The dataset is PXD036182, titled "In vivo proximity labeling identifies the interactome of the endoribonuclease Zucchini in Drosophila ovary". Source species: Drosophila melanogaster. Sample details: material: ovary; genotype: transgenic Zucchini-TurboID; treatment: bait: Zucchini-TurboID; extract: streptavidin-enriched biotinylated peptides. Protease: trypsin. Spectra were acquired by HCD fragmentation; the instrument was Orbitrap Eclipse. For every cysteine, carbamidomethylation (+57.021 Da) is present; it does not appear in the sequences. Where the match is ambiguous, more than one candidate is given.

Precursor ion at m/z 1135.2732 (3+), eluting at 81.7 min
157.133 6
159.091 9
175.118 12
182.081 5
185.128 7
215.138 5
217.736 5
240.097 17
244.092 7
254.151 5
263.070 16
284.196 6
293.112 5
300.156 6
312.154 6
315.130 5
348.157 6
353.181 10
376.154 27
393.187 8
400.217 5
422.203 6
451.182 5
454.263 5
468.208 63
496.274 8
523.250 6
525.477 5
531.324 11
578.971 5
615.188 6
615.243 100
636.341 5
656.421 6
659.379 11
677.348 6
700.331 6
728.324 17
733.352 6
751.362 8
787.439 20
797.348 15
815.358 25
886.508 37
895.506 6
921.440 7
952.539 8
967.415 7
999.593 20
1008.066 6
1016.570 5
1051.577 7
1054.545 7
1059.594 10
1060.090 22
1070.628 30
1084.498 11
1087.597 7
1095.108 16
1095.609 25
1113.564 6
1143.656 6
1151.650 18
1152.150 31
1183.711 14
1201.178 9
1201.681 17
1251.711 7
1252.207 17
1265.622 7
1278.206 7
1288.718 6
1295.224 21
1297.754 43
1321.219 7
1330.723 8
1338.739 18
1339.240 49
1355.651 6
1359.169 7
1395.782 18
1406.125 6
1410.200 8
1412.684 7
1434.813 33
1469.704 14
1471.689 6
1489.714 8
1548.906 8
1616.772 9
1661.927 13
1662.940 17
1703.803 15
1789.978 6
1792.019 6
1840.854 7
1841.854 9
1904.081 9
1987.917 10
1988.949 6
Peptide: [Gln->pyro-Glu]-QQLDM[Oxidation]LSSTVIASQLQNLHNLAIVQQTLAAR, probability 0.99
Formula: C146H247N43O48S
Mass error: +1.4 ppm
Explained intensity: 69%
Precursor neutral mass: 3402.798 Da
Fragment matches: y1 at 175.118; internal TL at 215.138; b2 at 240.097; internal DM[Oxidation] at 263.070; internal VIA at 284.196; internal M[Oxidation]LS at 348.157; b3 at 353.181; internal LDM[Oxidation] at 376.154; internal IASQ at 400.217; b4-NH3 at 451.182; b4 at 468.208; y5 at 531.324; b5 at 615.243; y6 at 659.379; a6 at 700.331; b6 at 728.324; b7-CH4SO at 751.362; y7 at 787.439; b7-H2O at 797.348; b7 at 815.358; y8 at 886.508; y16^2 at 895.506; y9 at 999.593; y19^2 at 1059.594; y19^2 13C at 1060.090; y10 at 1070.628; b10-H2O at 1084.498; y20^2 at 1095.108; y20^2 13C at 1095.609; y21^2 at 1151.650; y21^2 13C at 1152.150; y11 at 1183.711; y22^2 at 1201.178; y22^2 13C at 1201.681; y23^2 at 1251.711; y23^2 13C at 1252.207; y24^2 at 1295.224; y12 at 1297.754; y25^2 at 1338.739; y25^2 13C at 1339.240; b13-H2O at 1355.651; y13 at 1434.813; y15 at 1661.927; y15 13C at 1662.940
Probable co-eluting peptide: LADQCTGLQGFLIFHSFGGGTGSGFTSLLMER, charge 3, m/z 1135.55; its peaks: b2 at 185.128; b3 at 300.156; y14 at 1412.684; y15 at 1469.704; y16 at 1616.772; y17 at 1703.803; y18 at 1840.854; y19 at 1987.917